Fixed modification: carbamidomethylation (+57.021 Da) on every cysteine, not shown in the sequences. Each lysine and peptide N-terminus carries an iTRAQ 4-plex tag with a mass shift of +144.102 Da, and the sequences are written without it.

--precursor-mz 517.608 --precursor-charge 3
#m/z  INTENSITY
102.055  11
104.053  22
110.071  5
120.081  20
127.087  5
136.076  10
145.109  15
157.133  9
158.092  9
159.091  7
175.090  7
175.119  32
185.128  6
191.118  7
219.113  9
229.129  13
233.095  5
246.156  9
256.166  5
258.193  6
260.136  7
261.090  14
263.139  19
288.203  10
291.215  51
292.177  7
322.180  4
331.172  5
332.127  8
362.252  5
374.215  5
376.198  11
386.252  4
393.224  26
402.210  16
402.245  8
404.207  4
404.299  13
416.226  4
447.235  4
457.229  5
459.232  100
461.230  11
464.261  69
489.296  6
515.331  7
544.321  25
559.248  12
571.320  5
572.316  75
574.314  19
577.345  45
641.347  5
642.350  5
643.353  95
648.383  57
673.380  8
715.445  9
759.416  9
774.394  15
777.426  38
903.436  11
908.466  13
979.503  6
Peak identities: 175.119 is y1 +R, 246.156 is y2 +A, 393.224 is y3 +F, 464.261 is y4 +A, 577.345 is y5 +I, 648.383 is y6 +A, 777.426 is y7 +E, 908.466 is y8 +M, 979.503 is y9 +A, 260.136 is b1 +D, 331.172 is b2 +A, 402.210 is b3 +A, 459.232 is b4 +G, 572.316 is b5 +I, 643.353 is b6 +A, 774.394 is b7 +M, 903.436 is b8 +E, 158.092 is y1-17, 229.129 is y2-17, 376.198 is y3-17, 447.235 is y4-17, 759.416 is y7-18, 374.215 is a3, 544.321 is a5, 157.133 is int. IA-28, 185.128 is int. IA, 191.118 is int. AF-28, 219.113 is int. AF, 233.095 is int. ME-28, 256.166 is int. AIA, 261.090 is int. ME, 332.127 is int. AME, 102.055 is immonium E, 104.053 is immonium M, 120.081 is immonium F, 145.109 is cleaved tag
Peptide call: DAAGIAMEAIAFAR
Posterior probability: 99%
Other possibilities: none
Mods: only the fixed ones | Share of listed intensity explained: 76% | Bond coverage: 13 of 13 | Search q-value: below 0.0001 | Source protein: Signal recognition particle receptor subunit alpha (Srpra, Q9DBG7) | Species: Mus musculus | Measured neutral mass: 1549.802 Da | Residues whose order the peaks leave open: none

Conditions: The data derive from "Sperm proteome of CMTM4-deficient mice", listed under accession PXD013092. Organism(s): Mus musculus. Sample details: material: sperm; itraq mix: Cmtm4 knockout and wild type. Digestion: trypsin. The instrument used was Q Exactive.